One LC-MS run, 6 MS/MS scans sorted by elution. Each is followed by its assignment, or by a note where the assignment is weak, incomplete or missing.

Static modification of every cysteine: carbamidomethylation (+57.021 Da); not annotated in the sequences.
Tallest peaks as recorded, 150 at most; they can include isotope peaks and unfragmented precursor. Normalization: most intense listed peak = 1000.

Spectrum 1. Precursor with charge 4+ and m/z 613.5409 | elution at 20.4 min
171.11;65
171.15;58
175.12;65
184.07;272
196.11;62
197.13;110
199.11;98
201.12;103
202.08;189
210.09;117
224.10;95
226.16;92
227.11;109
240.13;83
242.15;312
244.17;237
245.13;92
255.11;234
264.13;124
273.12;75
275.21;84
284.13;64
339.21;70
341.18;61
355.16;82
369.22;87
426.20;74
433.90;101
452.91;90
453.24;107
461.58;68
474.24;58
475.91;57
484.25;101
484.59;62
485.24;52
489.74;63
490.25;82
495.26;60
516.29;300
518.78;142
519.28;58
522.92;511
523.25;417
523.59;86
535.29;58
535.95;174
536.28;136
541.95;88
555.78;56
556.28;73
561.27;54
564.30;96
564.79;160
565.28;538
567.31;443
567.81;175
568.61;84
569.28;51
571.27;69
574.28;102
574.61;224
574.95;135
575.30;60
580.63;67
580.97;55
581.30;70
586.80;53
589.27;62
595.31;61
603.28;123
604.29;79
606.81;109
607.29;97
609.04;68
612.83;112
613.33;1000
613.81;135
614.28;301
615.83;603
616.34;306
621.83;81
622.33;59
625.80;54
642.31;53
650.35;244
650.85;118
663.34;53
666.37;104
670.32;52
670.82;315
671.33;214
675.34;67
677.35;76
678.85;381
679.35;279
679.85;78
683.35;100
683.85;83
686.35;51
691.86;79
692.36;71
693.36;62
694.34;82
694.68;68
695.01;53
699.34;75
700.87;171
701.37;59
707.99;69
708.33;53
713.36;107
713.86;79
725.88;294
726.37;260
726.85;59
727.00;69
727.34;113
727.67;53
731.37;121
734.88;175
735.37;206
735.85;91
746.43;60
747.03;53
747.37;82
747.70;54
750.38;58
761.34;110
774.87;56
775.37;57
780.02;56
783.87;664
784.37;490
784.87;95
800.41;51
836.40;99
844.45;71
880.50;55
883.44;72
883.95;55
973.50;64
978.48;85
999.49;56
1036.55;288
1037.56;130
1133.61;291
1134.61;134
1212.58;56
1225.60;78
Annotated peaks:
y1 +R	175.12
y4 +QGN	474.24
y5 +E	603.28
y6 +K	731.37
y7 +L	844.45
y8 +E	973.50
y10++ +AQ	586.80
y12++ +PS	678.85
y12+++	452.91
y20+++	707.99
y21+++ +G	727.00
b2 +LG	171.11
y6-H2O	713.36
y12-NH3++	670.32
y16-H3PO4++	883.44
a3	244.17
precursor-NH3++++	609.04
y12+++ 13C	453.24
y12-NH3++ 13C	670.82
y12-NH3++ 13C2	671.33
y12++ 13C	679.35
y12++ 13C2	679.85
y20+++ 13C	708.33
y21+++ 13C	727.34
y21+++ 13C2	727.67
y16-H3PO4++ 13C	883.95
Proposed peptides:
* LGTGGGGSPDKS(ph)PSAQELKEQGNR at M+1, probability 0.70
* LGTGGGGSPDKSPS(ph)AQELKEQGNR at M+1, probability 0.05

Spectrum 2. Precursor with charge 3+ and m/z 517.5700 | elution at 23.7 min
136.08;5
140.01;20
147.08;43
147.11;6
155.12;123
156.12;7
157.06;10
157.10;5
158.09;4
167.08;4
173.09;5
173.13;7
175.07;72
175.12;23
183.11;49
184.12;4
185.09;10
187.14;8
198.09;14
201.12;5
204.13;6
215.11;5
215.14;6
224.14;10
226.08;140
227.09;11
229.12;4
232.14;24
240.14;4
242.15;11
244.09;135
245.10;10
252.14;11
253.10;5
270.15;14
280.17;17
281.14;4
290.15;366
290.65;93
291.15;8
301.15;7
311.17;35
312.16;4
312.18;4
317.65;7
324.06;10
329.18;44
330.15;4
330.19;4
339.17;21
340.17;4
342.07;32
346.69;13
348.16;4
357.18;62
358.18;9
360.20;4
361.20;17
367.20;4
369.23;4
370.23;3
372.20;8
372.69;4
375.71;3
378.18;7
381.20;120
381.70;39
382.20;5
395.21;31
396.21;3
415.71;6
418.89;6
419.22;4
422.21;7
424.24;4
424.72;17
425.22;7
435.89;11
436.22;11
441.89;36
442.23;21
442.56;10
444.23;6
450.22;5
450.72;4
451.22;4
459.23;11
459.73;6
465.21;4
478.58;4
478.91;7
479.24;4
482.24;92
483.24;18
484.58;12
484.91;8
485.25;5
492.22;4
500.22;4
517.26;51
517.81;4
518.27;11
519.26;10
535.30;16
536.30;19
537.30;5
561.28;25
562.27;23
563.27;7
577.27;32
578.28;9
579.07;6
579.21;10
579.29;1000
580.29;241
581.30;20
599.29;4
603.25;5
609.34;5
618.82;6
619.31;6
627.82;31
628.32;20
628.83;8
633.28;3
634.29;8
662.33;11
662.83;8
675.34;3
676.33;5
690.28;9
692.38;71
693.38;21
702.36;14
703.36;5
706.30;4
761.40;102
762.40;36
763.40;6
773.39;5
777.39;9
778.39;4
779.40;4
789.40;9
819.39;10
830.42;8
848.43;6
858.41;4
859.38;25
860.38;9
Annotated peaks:
y1 +R	175.12
y2 +W	361.20
y4 +SE	577.27
y6 +SI	777.39
y9++ +SRH	579.29
y10++ +P	627.82
y10+++	418.89
y1-NH3	158.09
y10-H2O++	618.82
y10-NH3++	619.31
y11-H3PO4++	662.33
b3-H3PO4	198.09
b7-H3PO4	675.34
precursor-H3PO4+++	484.58
int SRH	381.20
int SRH 13C	382.20
y10+++ 13C	419.22
precursor-H3PO4+++ 13C	484.91
precursor-H3PO4+++ 13C2	485.25
y4 13C	578.28
y10++ 13C	628.32
y10++ 13C2	628.83
y11-H3PO4++ 13C	662.83
y6 13C	778.39
y6 13C2	779.40
Proposed peptides:
* GAS(ph)PSRHSISEWR at M+1, probability 0.98

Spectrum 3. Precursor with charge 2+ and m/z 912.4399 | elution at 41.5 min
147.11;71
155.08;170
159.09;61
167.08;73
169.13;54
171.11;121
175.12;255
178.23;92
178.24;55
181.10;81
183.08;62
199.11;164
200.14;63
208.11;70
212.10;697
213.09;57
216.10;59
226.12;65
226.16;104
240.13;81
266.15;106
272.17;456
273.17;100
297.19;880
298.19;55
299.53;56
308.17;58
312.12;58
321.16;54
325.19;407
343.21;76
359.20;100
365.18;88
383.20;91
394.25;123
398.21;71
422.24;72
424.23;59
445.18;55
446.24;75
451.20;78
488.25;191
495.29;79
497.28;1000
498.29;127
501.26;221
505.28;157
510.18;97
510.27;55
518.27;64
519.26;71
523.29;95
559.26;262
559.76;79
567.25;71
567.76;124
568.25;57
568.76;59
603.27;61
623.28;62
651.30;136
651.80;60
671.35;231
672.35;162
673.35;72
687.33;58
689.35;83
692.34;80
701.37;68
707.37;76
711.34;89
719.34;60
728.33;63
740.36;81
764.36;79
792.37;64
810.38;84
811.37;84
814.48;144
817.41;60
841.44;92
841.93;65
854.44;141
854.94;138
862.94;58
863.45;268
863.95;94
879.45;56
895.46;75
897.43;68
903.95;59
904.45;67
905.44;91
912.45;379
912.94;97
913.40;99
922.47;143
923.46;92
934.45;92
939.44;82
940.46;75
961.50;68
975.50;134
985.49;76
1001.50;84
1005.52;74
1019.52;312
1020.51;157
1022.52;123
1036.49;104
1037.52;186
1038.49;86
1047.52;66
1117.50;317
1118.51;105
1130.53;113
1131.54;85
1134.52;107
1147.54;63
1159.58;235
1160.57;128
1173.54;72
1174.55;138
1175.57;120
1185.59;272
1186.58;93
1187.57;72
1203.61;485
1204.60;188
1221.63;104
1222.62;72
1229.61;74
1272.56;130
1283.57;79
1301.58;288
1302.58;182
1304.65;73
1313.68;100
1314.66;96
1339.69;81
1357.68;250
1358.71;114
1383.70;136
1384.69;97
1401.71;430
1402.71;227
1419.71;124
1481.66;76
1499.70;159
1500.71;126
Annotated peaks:
y1 +R	175.12
y3 +PA	343.21
y5 +PG	497.28
y11	1117.50
y11++	559.26
y13 +PS	1301.58
y13++	651.30
y15 +PT	1499.70
b2 +PG	155.08
b3 +G	212.10
b4 +L	325.19
b5 +P	422.24
b6 +T	523.29
b8 +PS	707.37
b16	1481.66
y4-NH3	383.20
y10-H3PO4	922.47
y11-H3PO4	1019.52
y11-H3PO4++	510.27
y13-H3PO4	1203.61
y13-H2O	1283.57
y14-H3PO4	1304.65
y15-H3PO4	1401.71
y15-H3PO4++	701.37
b6-H2O	505.28
b14-H3PO4	1229.61
b16-H3PO4	1383.70
a4	297.19
a5	394.25
a6	495.29
precursor-H3PO4++	863.45
int GL	171.11
int PT-H2O	181.10
int PT	199.11
int GPA	226.12
a4 13C	298.19
y5 13C	498.29
y11++ 13C	559.76
y13++ 13C	651.80
precursor-H3PO4++ 13C	863.95
y10-H3PO4 13C	923.46
y11 13C	1118.51
y13 13C	1302.58
b16-H3PO4 13C	1384.69
y15-H3PO4 13C	1402.71
y15 13C	1500.71
Proposed peptides:
* PGGLPTPSPGPTTS(ph)PGPAR, probability 0.80
* PGGLPTPSPGPT(ph)TSPGPAR, probability 0.10
* PGGLPTPSPGPTT(ph)SPGPAR, probability 0.10

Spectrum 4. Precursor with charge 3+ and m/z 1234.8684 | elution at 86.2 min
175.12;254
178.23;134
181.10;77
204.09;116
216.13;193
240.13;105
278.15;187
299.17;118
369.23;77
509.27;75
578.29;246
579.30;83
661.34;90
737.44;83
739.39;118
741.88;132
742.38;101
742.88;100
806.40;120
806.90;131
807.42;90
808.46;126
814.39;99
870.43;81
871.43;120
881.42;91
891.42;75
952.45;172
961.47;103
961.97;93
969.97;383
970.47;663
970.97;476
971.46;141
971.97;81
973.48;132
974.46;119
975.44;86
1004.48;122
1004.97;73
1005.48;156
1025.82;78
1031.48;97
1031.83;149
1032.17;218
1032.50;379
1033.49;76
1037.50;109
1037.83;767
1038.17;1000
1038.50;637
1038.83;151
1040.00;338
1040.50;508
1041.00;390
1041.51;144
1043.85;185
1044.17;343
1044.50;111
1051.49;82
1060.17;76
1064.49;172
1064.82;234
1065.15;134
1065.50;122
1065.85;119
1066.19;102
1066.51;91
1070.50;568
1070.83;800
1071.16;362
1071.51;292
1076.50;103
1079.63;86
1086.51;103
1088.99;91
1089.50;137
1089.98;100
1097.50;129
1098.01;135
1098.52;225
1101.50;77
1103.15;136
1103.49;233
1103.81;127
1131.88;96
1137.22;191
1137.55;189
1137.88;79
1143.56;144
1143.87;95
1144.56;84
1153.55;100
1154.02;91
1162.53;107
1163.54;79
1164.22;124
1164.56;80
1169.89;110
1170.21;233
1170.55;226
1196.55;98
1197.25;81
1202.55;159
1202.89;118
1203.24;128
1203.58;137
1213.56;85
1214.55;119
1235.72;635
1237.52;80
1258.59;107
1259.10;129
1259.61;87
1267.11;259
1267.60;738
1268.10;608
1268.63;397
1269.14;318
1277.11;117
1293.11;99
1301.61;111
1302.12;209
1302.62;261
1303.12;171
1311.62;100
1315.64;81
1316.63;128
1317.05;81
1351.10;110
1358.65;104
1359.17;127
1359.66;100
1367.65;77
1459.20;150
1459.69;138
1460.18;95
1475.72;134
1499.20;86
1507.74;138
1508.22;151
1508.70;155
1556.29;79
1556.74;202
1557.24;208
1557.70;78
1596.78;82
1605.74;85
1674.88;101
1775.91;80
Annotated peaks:
y1 +R	175.12
y6	814.39
y10	1213.56
y12++ +LR	741.88
y13++ +E	806.40
y16++ +PTE	969.97
y18++ +AS(ph)	1088.99
b2 +SK	216.13
y10-NH3	1196.55
y16-NH3++	961.47
y17-H3PO4++	1004.48
y18-H3PO4++	1040.00
y19-H3PO4++	1097.50
y22-H3PO4++	1267.11
b3-H3PO4	299.17
b8-H3PO4	807.42
y12++ 13C	742.38
y12++ 13C2	742.88
y13++ 13C	806.90
y16-NH3++ 13C	961.97
y16++ 13C	970.47
y16++ 13C2	970.97
y18-H3PO4++ 13C	1040.50
y18-H3PO4++ 13C2	1041.00
y18-H3PO4++ 13C3	1041.51
y18++ 13C	1089.50
y19-H3PO4++ 13C	1098.01
y19-H3PO4++ 13C2	1098.52
y22-H3PO4++ 13C	1267.60
y22-H3PO4++ 13C2	1268.10
Proposed peptides:
* SKT(ph)PPSNLS(ph)PIEDAS(ph)PTEELRQAAEMEELHR, probability 0.65
* SKTPPS(ph)NLS(ph)PIEDAS(ph)PTEELRQAAEMEELHR, probability 0.10
* SKT(ph)PPS(ph)NLSPIEDAS(ph)PTEELRQAAEMEELHR, probability 0.05
* S(ph)KTPPSNLS(ph)PIEDAS(ph)PTEELRQAAEMEELHR, probability 0.05

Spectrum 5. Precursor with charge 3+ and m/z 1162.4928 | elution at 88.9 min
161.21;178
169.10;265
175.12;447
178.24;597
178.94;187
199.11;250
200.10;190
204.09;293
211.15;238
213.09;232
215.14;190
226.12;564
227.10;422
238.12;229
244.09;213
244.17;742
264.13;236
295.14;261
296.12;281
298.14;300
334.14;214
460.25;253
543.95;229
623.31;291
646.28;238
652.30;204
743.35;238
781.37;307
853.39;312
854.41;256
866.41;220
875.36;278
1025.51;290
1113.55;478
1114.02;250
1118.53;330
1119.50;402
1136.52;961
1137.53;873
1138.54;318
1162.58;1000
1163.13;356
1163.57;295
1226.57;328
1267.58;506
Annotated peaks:
y2 +PK	244.17
y4 +SE	460.25
y5 +Y	623.31
y7 +TE	853.39
y9 +PW	1136.52
y10 +M	1267.58
y9-H2O	1118.53
y9-NH3	1119.50
y13-H3PO4++	781.37
y9 13C	1137.53
y9 13C2	1138.54
Proposed peptides:
* SEGFELYNNSAQNGSPES(ph)PQMPWTEYSEPK at M+2, probability 0.35
* SEGFELYNNSAQNGS(ph)PESPQMPWTEYSEPK at M+2, probability 0.10
* S(ph)EGFELYNNSAQNGSPESPQMPWTEYSEPK at M+2, probability 0.05

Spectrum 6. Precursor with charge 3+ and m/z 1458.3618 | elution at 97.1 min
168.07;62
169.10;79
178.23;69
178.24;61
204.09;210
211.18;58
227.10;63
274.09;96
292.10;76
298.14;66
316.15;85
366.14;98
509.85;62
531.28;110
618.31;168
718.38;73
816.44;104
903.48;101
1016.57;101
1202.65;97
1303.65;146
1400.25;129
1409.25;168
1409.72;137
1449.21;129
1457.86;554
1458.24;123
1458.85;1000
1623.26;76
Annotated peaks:
y5	531.28
y6 +S	618.31
y8 +VV	816.44
y9 +S	903.48
y10 +L	1016.57
y12 +SV	1202.65
int EPA	298.14
Proposed peptides:
* TQEPAEPQKDELLGFTDQSFS(ph)PEDAESLSVLSVVSPDTAK at M+1, probability 0.25
* T(ph)QEPAEPQKDELLGFTDQSFSPEDAESLSVLSVVSPDTAK at M+1, probability 0.20
* TQEPAEPQKDELLGFTDQS(ph)FSPEDAESLSVLSVVSPDTAK at M+1, probability 0.05
* TQEPAEPQKDELLGFTDQSFSPEDAES(ph)LSVLSVVSPDTAK at M+1, probability 0.05

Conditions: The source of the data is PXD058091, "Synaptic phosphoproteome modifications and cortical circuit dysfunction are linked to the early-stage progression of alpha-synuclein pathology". The specimen is from Mus musculus. Cortex homogenized in ammonium bicarbonate with inhibitors, acetone precipitated, reduced/alkylated (iodoethanol), barocycler trypsin digestion, C18 desalting, PolyMAC phosphopeptide enrichment; nanoLC C18 160-min gradient, Orbitrap Fusion Lumos DDA HCD. Recorded for this sample: strain: C57; material: sensorimotor cortex homogenate; treatment: monomeric alpha-synuclein (control); time: 3 months post-injection; extract: phosphopeptide enrichment (PolyMAC). The peptides come from proteins digested with trypsin. Peptides were fragmented with HCD and the spectra were recorded on Orbitrap Fusion Lumos.